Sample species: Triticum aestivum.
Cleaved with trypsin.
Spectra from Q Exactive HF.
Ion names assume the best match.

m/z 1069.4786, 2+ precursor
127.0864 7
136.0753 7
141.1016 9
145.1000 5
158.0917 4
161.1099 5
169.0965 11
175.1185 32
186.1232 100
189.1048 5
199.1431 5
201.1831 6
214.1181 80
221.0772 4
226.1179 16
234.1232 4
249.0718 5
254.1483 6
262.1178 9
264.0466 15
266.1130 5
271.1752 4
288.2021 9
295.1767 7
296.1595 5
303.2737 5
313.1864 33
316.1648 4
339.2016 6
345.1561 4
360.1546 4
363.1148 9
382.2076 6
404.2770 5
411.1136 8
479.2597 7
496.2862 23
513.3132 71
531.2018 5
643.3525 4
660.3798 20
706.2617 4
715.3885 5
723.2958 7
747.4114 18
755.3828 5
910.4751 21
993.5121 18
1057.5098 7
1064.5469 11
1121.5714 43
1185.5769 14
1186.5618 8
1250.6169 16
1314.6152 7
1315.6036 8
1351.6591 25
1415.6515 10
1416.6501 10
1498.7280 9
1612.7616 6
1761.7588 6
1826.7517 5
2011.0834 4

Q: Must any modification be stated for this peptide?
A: Yes, record methylthio (MMTS) blocking on C4 and oxidation on M11.

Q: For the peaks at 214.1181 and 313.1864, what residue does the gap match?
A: The observed gap, 99.0683, agrees with the residue mass of valine (V), 99.0684.

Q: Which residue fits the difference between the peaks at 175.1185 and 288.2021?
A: A difference of 113.0836 is observed; it matches leucine or isoleucine (L/I), residue mass 113.0841.

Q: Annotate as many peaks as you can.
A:
136.0753,immonium Y
158.0917,y1-NH3
175.1185,y1
186.1232,a2
199.1431,int. VV
214.1181,b2
221.0772,int. VC[Methylthio]-CO
226.1179,int. PQ
234.1232,int. NF-CO
249.0718,int. VC[Methylthio]
262.1178,int. NF
264.0466,int. C[Methylthio]N
271.1752,y2-NH3
288.2021,y2
295.1767,b3-H2O
296.1595,b3-NH3
313.1864,b3
339.2016,int. PQI
363.1148,int. VC[Methylthio]N
411.1136,int. C[Methylthio]NF
496.2862,y4-NH3
513.3132,y4
643.3525,y5-NH3
660.3798,y5
706.2617,b6-NH3
723.2958,b6
747.4114,y6
910.4751,y7
993.5121,y8-CH4SO
1057.5098,y8
1064.5469,y9-CH4SO
1121.5714,y10-CH4SO
1185.5769,y10
1250.6169,y11-CH4SO
1314.6152,y11
1351.6591,y12-CH4SO
1415.6515,y12
1416.6501,y12 13C
1498.7280,y13-CH4SO
1612.7616,y14-CH4SO
1761.7588,y15-CH4SO

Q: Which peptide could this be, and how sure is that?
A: NVVC[Methylthio]NFTEGAM[Oxidation]YSFPQIR
Confidence in the match: firm, 99%

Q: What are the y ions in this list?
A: y1, y2, y4, y5, y6, y7, y8, y10, y11 and y12.

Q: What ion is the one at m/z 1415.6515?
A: The identity of the m/z 1415.6515 peak is y12: the last 12 residues (TEGAMYSFPQIR), charge 1+.